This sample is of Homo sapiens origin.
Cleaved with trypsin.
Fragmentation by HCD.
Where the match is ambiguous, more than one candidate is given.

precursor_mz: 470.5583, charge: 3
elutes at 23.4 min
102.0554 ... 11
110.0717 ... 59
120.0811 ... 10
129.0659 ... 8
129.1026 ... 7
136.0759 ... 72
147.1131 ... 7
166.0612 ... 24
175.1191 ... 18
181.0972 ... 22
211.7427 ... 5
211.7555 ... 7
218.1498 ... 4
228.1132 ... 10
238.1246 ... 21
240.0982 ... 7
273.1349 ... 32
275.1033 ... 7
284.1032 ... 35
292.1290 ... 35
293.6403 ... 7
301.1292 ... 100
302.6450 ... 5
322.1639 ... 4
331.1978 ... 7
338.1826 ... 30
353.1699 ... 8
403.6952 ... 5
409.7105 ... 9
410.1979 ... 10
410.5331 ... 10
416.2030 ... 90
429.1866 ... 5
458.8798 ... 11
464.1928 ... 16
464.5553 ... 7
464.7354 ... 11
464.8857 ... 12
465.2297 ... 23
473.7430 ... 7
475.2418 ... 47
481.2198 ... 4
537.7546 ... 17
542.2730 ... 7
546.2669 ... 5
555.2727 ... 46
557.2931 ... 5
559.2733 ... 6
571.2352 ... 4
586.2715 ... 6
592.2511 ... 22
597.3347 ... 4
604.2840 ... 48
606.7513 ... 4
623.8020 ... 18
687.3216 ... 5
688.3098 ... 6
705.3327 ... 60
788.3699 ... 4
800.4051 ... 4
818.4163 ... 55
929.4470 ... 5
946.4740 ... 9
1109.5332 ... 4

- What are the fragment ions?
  [(175.1191, "y1 +R"), (338.1826, "y2 +Y"), (475.2418, "y3 +H"), (238.1246, "y3++"), (604.2840, "y4 +E"), (302.6450, "y4++"), (818.4163, "y6 +LT"), (409.7105, "y6++"), (946.4740, "y7 +Q"), (473.7430, "y7++"), (1109.5332, "y8 +Y"), (555.2727, "y8++"), (623.8020, "y9++ +H"), (416.2030, "y9+++"), (301.1292, "b2 +YH"), (464.1928, "b3 +Y"), (592.2511, "b4 +Q"), (705.3327, "b5 +L"), (353.1699, "b5++"), (403.6952, "b6++ +T"), (586.2715, "y4-H2O"), (293.6403, "y4-H2O++"), (800.4051, "y6-H2O"), (929.4470, "y7-NH3"), (464.7354, "y7-H2O++"), (465.2297, "y7-NH3++"), (546.2669, "y8-H2O++"), (687.3216, "b5-H2O"), (688.3098, "b5-NH3"), (788.3699, "b6-H2O"), (273.1349, "a2"), (464.5553, "precursor-H2O+++"), (464.8857, "precursor-NH3+++"), (292.1290, "int YQ"), (429.1866, "int HYQ"), (542.2730, "int HYQL"), (102.0554, "imm(E)"), (110.0717, "imm(H)"), (136.0759, "imm(Y)")]

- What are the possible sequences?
  YHYQLTEHYR
Certainty: secure, 99%